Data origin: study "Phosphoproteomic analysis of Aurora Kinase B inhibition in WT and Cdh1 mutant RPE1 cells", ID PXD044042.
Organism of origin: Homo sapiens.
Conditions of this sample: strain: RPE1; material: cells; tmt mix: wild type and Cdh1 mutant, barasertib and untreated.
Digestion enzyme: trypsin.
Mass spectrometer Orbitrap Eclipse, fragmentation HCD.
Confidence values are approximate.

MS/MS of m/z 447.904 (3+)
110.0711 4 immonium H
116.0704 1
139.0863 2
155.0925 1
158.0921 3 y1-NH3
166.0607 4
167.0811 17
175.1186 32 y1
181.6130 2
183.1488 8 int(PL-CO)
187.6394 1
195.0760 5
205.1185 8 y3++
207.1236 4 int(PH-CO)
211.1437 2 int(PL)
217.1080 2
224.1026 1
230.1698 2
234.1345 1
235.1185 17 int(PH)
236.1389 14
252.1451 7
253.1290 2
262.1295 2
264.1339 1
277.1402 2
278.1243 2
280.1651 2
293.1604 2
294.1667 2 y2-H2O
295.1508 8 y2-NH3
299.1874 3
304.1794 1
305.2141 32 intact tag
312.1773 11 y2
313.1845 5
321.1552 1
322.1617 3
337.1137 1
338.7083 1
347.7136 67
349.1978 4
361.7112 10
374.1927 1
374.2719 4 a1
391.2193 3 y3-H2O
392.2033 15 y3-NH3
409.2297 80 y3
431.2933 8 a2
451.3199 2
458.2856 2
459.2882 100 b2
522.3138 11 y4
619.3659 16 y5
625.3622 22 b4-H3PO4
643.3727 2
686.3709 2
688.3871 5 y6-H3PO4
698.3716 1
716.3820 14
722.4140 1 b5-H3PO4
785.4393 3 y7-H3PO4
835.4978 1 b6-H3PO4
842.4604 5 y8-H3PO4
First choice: (tmtpro)-PGPS(ph)PLPHR, probability 0.99
Calculated monoisotopic mass: 1340.6927 Da
Backbone bonds with an ion: 6 of 8
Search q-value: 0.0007
Species: Homo sapiens
Measured neutral mass: 1340.690 Da
Residues the ladder does not order: P1-G2, P3-S4